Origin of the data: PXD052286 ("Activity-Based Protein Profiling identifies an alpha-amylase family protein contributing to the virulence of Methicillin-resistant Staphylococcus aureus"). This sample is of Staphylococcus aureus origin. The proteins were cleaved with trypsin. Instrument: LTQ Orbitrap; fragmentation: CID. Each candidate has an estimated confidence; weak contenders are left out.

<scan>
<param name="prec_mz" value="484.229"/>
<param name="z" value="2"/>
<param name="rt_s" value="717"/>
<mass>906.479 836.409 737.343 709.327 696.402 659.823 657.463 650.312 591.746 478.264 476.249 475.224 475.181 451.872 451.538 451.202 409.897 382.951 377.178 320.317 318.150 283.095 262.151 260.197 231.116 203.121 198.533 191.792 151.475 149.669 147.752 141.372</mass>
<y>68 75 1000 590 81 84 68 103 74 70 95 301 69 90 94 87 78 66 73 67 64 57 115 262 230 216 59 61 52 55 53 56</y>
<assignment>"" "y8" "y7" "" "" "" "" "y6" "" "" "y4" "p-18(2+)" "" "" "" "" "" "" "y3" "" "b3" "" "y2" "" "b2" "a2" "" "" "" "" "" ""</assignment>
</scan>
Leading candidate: MVSSSVDSR 0.99
Chemical formula: C37H66N12O16S
Calculated monoisotopic mass: 966.4440 Da
Cleavages seen: 6 of 8